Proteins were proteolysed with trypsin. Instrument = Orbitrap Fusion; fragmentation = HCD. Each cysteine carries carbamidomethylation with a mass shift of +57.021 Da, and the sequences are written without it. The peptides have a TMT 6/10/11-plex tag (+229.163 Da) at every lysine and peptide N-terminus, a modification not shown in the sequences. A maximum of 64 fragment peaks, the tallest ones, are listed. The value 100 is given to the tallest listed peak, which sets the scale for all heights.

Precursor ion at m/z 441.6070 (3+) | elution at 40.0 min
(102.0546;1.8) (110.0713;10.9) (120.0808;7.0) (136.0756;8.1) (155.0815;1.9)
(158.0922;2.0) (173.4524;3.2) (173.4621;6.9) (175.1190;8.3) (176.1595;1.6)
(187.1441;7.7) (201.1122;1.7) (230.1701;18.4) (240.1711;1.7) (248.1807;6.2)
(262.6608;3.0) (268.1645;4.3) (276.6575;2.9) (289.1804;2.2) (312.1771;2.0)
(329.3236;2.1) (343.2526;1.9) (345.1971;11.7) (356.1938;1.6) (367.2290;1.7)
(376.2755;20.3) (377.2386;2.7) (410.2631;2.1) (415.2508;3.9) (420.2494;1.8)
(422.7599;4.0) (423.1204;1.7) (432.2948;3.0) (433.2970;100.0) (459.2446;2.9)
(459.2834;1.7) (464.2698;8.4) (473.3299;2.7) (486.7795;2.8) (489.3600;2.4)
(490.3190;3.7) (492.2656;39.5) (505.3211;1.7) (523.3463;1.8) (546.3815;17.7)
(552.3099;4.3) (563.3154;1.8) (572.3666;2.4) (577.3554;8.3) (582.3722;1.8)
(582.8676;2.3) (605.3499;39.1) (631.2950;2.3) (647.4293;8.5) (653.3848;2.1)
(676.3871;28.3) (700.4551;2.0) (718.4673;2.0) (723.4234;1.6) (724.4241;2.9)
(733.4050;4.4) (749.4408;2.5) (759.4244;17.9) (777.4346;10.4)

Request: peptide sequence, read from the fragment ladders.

Precursor m/z 441.6070, charge 3+, neutral mass 1321.799 Da.

y series, reading in from the C-terminus, initial value water plus a proton (19.018):
y1 376.2755: +357.2577 = K(+229.16)
y2 433.2970: +57.0215 = G
y3 546.3815: +113.0845 = L/I
y4 647.4293: +101.0478 = T
y5 718.4673: +71.0380 = A
MH+ - last y ion: 604.34 = a stretch of undetermined residues

b ladder, read from the N-terminal end, beginning with a proton (1.007):
b1 345.1971: +344.1898 = D with the terminal +229.16
b2 492.2656: +147.0685 = F
b3 605.3499: +113.0843 = L/I
b4 676.3871: +71.0372 = A
b5 777.4346: +101.0475 = T
From the final b ion to the whole peptide (MH+ minus water): 527.36 = a stretch of undetermined residues

Matched peptide: DFIATLGK. Calculated mass: 1321.801 Da. Telling L from I takes more than these masses.

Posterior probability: 0.99
Fragment ions: 376.28 y1, 433.30 y2, 546.38 y3, 647.43 y4, 718.47 y5, 345.20 b1, 492.27 b2, 605.35 b3, 676.39 b4, 777.43 b5, 700.46 y5-H2O, 759.42 b5-H2O, 464.27 a2, 577.36 a3, 749.44 a5, 120.08 imm F, 230.17 tag ion